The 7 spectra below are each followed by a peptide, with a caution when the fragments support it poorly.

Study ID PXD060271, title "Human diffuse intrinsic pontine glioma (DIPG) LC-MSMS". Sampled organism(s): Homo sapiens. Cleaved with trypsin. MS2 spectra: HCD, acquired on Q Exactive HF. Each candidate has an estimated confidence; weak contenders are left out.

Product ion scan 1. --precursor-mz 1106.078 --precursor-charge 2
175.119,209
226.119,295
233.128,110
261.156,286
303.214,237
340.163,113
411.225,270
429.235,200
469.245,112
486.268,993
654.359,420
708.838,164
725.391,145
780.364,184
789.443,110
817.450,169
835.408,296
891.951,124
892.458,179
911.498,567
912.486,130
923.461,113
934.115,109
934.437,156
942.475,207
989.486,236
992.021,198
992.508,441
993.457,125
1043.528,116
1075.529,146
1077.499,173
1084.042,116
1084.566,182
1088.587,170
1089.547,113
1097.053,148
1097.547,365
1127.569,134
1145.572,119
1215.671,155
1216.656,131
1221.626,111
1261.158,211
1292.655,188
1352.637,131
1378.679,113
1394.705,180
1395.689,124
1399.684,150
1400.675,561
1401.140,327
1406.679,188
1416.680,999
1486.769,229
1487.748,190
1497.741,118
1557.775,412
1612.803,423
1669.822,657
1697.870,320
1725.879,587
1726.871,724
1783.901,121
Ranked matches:
1. LDVTLGPVPEIGGSEAPAPQNK with a sodium ion in place of a proton (+21.982 Da); the site is not settled, 90%
Marked peaks:
175.119,209 "?"
226.119,295 "internal-PQ"
233.128,110 "?"
261.156,286 "y2"
303.214,237 "?"
340.163,113 "internal-PQN"
411.225,270 "b4-H2O"
429.235,200 "b4"
469.245,112 "y4-NH3"
486.268,993 "y4"
654.359,420 "y6"
708.838,164 "y14 2+"
725.391,145 "y7"
780.364,184 "?"
789.443,110 "?"
817.450,169 "?"
835.408,296 "y17 2+"
891.951,124 "y18 2+"
892.458,179 "y18 2+ isotope"
911.498,567 "?"
912.486,130 "?"
923.461,113 "y9-H2O"
934.115,109 "?"
934.437,156 "?"
942.475,207 "y19 2+"
989.486,236 "?"
992.021,198 "y20 2+"
992.508,441 "?"
993.457,125 "?"
1043.528,116 "b10"
1075.529,146 "?"
1077.499,173 "?"
1084.042,116 "?"
1084.566,182 "?"
1088.587,170 "?"
1089.547,113 "?"
1097.053,148 "p-H2O 2+"
1097.547,365 "p-NH3 2+"
1127.569,134 "?"
1145.572,119 "?"
1215.671,155 "?"
1216.656,131 "?"
1221.626,111 "?"
1261.158,211 "?"
1292.655,188 "?"
1352.637,131 "?"
1378.679,113 "?"
1394.705,180 "?"
1395.689,124 "?"
1399.684,150 "?"
1400.675,561 "?"
1401.140,327 "?"
1406.679,188 "?"
1416.680,999 "y14"
1486.769,229 "b15"
1487.748,190 "?"
1497.741,118 "y15-H2O"
1557.775,412 "b16"
1612.803,423 "y16"
1669.822,657 "y17"
1697.870,320 "a18"
1725.879,587 "b18"
1726.871,724 "b18 isotope"
1783.901,121 "?"

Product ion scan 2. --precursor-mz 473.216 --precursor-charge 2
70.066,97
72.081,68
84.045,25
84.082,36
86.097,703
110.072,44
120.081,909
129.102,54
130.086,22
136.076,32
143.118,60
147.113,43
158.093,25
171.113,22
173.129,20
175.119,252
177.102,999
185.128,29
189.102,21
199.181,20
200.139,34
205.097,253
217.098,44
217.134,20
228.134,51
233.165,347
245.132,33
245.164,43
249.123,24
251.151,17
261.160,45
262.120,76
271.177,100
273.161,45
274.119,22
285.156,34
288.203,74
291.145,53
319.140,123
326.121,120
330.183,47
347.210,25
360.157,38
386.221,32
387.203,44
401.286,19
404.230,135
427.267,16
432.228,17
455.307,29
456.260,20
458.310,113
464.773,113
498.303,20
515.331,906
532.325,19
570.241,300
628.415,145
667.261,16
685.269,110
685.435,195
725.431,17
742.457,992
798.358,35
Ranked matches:
1. FIDPFC(+47.98)R, 40%
2. another sequence or form, 60%
Marked peaks:
70.066,97 "P immonium"
72.081,68 "?"
84.045,25 "?"
84.082,36 "?"
86.097,703 "L/I immonium"
110.072,44 "?"
120.081,909 "F immonium"
129.102,54 "?"
130.086,22 "?"
136.076,32 "?"
143.118,60 "?"
147.113,43 "?"
158.093,25 "y1-NH3"
171.113,22 "?"
173.129,20 "?"
175.119,252 "y1"
177.102,999 "?"
185.128,29 "?"
189.102,21 "?"
199.181,20 "?"
200.139,34 "?"
205.097,253 "?"
217.098,44 "?"
217.134,20 "?"
228.134,51 "?"
233.165,347 "a2"
245.132,33 "?"
245.164,43 "?"
249.123,24 "?"
251.151,17 "?"
261.160,45 "b2"
262.120,76 "?"
271.177,100 "?"
273.161,45 "?"
274.119,22 "?"
285.156,34 "?"
288.203,74 "?"
291.145,53 "?"
319.140,123 "?"
326.121,120 "y2"
330.183,47 "?"
347.210,25 "?"
360.157,38 "internal-DPF"
386.221,32 "?"
387.203,44 "?"
401.286,19 "?"
404.230,135 "?"
427.267,16 "?"
432.228,17 "?"
455.307,29 "?"
456.260,20 "?"
458.310,113 "?"
464.773,113 "?"
498.303,20 "?"
515.331,906 "?"
532.325,19 "?"
570.241,300 "y4"
628.415,145 "?"
667.261,16 "y5-H2O"
685.269,110 "y5"
685.435,195 "?"
725.431,17 "?"
742.457,992 "?"
798.358,35 "y6"

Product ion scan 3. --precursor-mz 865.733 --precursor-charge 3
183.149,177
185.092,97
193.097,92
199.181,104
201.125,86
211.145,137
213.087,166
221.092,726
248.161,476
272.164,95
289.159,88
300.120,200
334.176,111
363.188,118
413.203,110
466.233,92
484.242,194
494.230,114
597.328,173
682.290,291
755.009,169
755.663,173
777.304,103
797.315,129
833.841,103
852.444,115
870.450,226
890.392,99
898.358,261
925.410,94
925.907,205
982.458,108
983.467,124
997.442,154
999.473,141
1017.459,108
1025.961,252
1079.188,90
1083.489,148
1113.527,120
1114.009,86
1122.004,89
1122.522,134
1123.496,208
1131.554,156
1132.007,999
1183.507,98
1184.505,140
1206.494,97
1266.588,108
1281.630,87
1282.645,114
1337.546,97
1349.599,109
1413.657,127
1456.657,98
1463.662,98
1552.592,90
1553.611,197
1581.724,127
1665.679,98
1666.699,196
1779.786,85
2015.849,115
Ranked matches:
1. YGLPDSLAILSEMGEVTDGMMDTK with a sodium ion in place of a proton (+21.982 Da) (unlocalised), 90%
Marked peaks:
183.149,177 "?"
185.092,97 "?"
193.097,92 "a2"
199.181,104 "?"
201.125,86 "?"
211.145,137 "?"
213.087,166 "?"
221.092,726 "b2"
248.161,476 "y2"
272.164,95 "?"
289.159,88 "?"
300.120,200 "internal-PDS"
334.176,111 "b3"
363.188,118 "y3"
413.203,110 "internal-LPDS"
466.233,92 "?"
484.242,194 "internal-PDSLA"
494.230,114 "y4"
597.328,173 "internal-PDSLAI"
682.290,291 "y6"
755.009,169 "?"
755.663,173 "?"
777.304,103 "?"
797.315,129 "y7"
833.841,103 "?"
852.444,115 "?"
870.450,226 "?"
890.392,99 "?"
898.358,261 "y8"
925.410,94 "y17 2+"
925.907,205 "y17 2+ isotope"
982.458,108 "?"
983.467,124 "?"
997.442,154 "y9"
999.473,141 "?"
1017.459,108 "?"
1025.961,252 "?"
1079.188,90 "?"
1083.489,148 "?"
1113.527,120 "?"
1114.009,86 "?"
1122.004,89 "?"
1122.522,134 "?"
1123.496,208 "?"
1131.554,156 "?"
1132.007,999 "?"
1183.507,98 "y11"
1184.505,140 "y11 isotope"
1206.494,97 "?"
1266.588,108 "?"
1281.630,87 "b12"
1282.645,114 "b12 isotope"
1337.546,97 "?"
1349.599,109 "?"
1413.657,127 "?"
1456.657,98 "?"
1463.662,98 "?"
1552.592,90 "y14"
1553.611,197 "?"
1581.724,127 "?"
1665.679,98 "y15"
1666.699,196 "?"
1779.786,85 "?"
2015.849,115 "?"

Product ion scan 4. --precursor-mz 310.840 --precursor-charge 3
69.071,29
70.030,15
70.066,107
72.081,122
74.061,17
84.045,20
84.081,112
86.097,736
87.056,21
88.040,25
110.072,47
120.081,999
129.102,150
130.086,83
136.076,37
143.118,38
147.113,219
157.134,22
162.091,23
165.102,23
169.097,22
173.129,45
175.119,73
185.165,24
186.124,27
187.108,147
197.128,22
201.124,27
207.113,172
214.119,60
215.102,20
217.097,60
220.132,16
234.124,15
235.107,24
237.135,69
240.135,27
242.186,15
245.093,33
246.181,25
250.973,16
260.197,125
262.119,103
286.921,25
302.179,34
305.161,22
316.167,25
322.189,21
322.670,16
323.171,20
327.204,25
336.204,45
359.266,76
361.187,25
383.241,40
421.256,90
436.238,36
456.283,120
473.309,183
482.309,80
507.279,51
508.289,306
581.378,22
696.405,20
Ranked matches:
1. SFDVVHVK, 95%
Explained intensity: 43%
Termini: one end was not made by the enzyme
Order not shown by the fragments: S1-F2
Marked peaks:
69.071,29 "?"
70.030,15 "?"
70.066,107 "?"
72.081,122 "V immonium"
74.061,17 "y1 2+"
84.045,20 "?"
84.081,112 "K-NH3 immonium"
86.097,736 "?"
87.056,21 "?"
88.040,25 "D immonium"
110.072,47 "H immonium"
120.081,999 "F immonium"
129.102,150 "y1-H2O"
130.086,83 "y1-NH3"
136.076,37 "?"
143.118,38 "?"
147.113,219 "y1"
157.134,22 "?"
162.091,23 "?"
165.102,23 "?"
169.097,22 "?"
173.129,45 "?"
175.119,73 "?"
185.165,24 "?"
186.124,27 "?"
187.108,147 "?"
197.128,22 "?"
201.124,27 "?"
207.113,172 "a2"
214.119,60 "?"
215.102,20 "?"
217.097,60 "b2-H2O"
220.132,16 "?"
234.124,15 "?"
235.107,24 "b2"
237.135,69 "?"
240.135,27 "?"
242.186,15 "?"
245.093,33 "?"
246.181,25 "y2"
250.973,16 "?"
260.197,125 "?"
262.119,103 "?"
286.921,25 "?"
302.179,34 "?"
305.161,22 "p-NH3 3+"
316.167,25 "?"
322.189,21 "?"
322.670,16 "?"
323.171,20 "?"
327.204,25 "?"
336.204,45 "internal-VVH"
359.266,76 "?"
361.187,25 "?"
383.241,40 "y3"
421.256,90 "?"
436.238,36 "?"
456.283,120 "?"
473.309,183 "?"
482.309,80 "y4"
507.279,51 "?"
508.289,306 "?"
581.378,22 "y5"
696.405,20 "y6"

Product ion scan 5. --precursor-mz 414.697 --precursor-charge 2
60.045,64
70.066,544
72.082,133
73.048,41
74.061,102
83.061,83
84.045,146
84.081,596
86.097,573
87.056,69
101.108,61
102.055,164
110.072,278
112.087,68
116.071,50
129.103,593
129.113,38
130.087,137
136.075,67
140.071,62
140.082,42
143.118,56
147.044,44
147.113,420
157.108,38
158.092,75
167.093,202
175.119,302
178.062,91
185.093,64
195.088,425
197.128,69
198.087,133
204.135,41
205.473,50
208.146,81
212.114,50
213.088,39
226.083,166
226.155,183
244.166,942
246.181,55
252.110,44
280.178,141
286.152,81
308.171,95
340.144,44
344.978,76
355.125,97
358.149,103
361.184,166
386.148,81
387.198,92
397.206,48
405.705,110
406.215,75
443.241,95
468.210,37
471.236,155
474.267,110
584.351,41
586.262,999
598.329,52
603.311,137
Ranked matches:
1. QD(-18.01)ELGER, 40%
2. another sequence or form, 60%
Marked peaks:
60.045,64 "?"
70.066,544 "?"
72.082,133 "?"
73.048,41 "?"
74.061,102 "?"
83.061,83 "?"
84.045,146 "E-H2O immonium"
84.081,596 "?"
86.097,573 "L/I immonium"
87.056,69 "?"
101.108,61 "?"
102.055,164 "E immonium"
110.072,278 "?"
112.087,68 "R-NH3 immonium"
116.071,50 "?"
129.103,593 "?"
129.113,38 "R immonium"
130.087,137 "?"
136.075,67 "?"
140.071,62 "?"
140.082,42 "?"
143.118,56 "?"
147.044,44 "?"
147.113,420 "?"
157.108,38 "y1-H2O"
158.092,75 "y1-NH3"
167.093,202 "?"
175.119,302 "y1"
178.062,91 "?"
185.093,64 "?"
195.088,425 "?"
197.128,69 "?"
198.087,133 "a2"
204.135,41 "?"
205.473,50 "?"
208.146,81 "?"
212.114,50 "?"
213.088,39 "?"
226.083,166 "b2"
226.155,183 "?"
244.166,942 "?"
246.181,55 "?"
252.110,44 "?"
280.178,141 "?"
286.152,81 "y2-H2O"
308.171,95 "?"
340.144,44 "?"
344.978,76 "?"
355.125,97 "b3"
358.149,103 "?"
361.184,166 "y3"
386.148,81 "?"
387.198,92 "?"
397.206,48 "?"
405.705,110 "?"
406.215,75 "?"
443.241,95 "?"
468.210,37 "b4"
471.236,155 "?"
474.267,110 "y4"
584.351,41 "?"
586.262,999 "?"
598.329,52 "?"
603.311,137 "y5"

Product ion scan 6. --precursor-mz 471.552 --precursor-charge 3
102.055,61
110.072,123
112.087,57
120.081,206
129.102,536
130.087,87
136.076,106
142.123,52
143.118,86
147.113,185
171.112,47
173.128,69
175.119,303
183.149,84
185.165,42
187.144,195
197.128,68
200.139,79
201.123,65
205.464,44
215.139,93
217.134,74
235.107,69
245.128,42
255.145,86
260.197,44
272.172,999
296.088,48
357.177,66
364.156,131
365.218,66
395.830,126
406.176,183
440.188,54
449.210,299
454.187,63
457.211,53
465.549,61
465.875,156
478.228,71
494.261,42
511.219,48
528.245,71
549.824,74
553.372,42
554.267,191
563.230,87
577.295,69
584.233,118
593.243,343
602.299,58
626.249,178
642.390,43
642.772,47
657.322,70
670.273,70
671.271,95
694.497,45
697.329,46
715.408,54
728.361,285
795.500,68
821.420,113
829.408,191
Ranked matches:
1. KVPWFDQQNGR with a calcium ion in place of two protons (+37.947 Da); the site is not settled, 40%
2. another sequence or form, 60%
Marked peaks:
102.055,61 "?"
110.072,123 "?"
112.087,57 "R-NH3 immonium"
120.081,206 "F immonium"
129.102,536 "?"
130.087,87 "?"
136.076,106 "?"
142.123,52 "?"
143.118,86 "?"
147.113,185 "?"
171.112,47 "?"
173.128,69 "?"
175.119,303 "y1"
183.149,84 "?"
185.165,42 "?"
187.144,195 "?"
197.128,68 "?"
200.139,79 "?"
201.123,65 "?"
205.464,44 "?"
215.139,93 "?"
217.134,74 "?"
235.107,69 "?"
245.128,42 "?"
255.145,86 "?"
260.197,44 "?"
272.172,999 "?"
296.088,48 "?"
357.177,66 "?"
364.156,131 "?"
365.218,66 "?"
395.830,126 "y9 3+"
406.176,183 "b6 2+"
440.188,54 "?"
449.210,299 "?"
454.187,63 "?"
457.211,53 "y4-NH3"
465.549,61 "p-H2O 3+"
465.875,156 "p-NH3 3+"
478.228,71 "?"
494.261,42 "?"
511.219,48 "?"
528.245,71 "?"
549.824,74 "?"
553.372,42 "?"
554.267,191 "?"
563.230,87 "?"
577.295,69 "?"
584.233,118 "y9-H2O 2+"
593.243,343 "y9 2+"
602.299,58 "y5"
626.249,178 "?"
642.390,43 "?"
642.772,47 "y10 2+"
657.322,70 "?"
670.273,70 "?"
671.271,95 "?"
694.497,45 "?"
697.329,46 "?"
715.408,54 "?"
728.361,285 "?"
795.500,68 "?"
821.420,113 "?"
829.408,191 "?"

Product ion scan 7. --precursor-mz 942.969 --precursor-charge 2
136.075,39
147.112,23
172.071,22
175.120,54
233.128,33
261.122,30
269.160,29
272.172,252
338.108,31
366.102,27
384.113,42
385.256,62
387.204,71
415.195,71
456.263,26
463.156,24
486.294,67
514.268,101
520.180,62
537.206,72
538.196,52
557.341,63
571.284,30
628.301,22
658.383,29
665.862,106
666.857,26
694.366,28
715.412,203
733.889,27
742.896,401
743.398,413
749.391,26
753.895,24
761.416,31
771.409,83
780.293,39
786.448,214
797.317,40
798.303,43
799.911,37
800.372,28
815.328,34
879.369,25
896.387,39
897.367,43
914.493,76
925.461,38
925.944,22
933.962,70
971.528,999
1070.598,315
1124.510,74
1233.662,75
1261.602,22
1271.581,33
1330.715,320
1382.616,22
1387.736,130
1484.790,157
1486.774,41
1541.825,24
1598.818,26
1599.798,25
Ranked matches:
1. NGN(+0.98)GGPGPYVGQAGTATLPR, 95%
Explained intensity: 85%
Order not shown by the fragments: N1-G2, A16-T17
Marked peaks:
136.075,39 "Y immonium"
147.112,23 "?"
172.071,22 "b2"
175.120,54 "y1"
233.128,33 "internal-PY-CO"
261.122,30 "internal-PY"
269.160,29 "?"
272.172,252 "y2"
338.108,31 "?"
366.102,27 "?"
384.113,42 "b5-NH3"
385.256,62 "y3"
387.204,71 "?"
415.195,71 "internal-PGPY"
456.263,26 "?"
463.156,24 "?"
486.294,67 "?"
514.268,101 "internal-PGPYV"
520.180,62 "?"
537.206,72 "b7-H2O"
538.196,52 "b7-NH3"
557.341,63 "y5"
571.284,30 "internal-PGPYVG"
628.301,22 "?"
658.383,29 "y6"
665.862,106 "y13 2+"
666.857,26 "?"
694.366,28 "y14 2+"
715.412,203 "y7"
733.889,27 "y15-H2O 2+"
742.896,401 "y15 2+"
743.398,413 "y15 2+ isotope"
749.391,26 "?"
753.895,24 "?"
761.416,31 "?"
771.409,83 "y16 2+"
780.293,39 "?"
786.448,214 "y8"
797.317,40 "b9-H2O"
798.303,43 "b9-NH3"
799.911,37 "y17 2+"
800.372,28 "?"
815.328,34 "b9"
879.369,25 "?"
896.387,39 "b10-H2O"
897.367,43 "b10-NH3"
914.493,76 "y9"
925.461,38 "?"
925.944,22 "?"
933.962,70 "p-H2O 2+"
971.528,999 "y10"
1070.598,315 "y11"
1124.510,74 "?"
1233.662,75 "y12"
1261.602,22 "?"
1271.581,33 "?"
1330.715,320 "y13"
1382.616,22 "b16-NH3"
1387.736,130 "y14"
1484.790,157 "y15"
1486.774,41 "?"
1541.825,24 "y16"
1598.818,26 "y17"
1599.798,25 "?"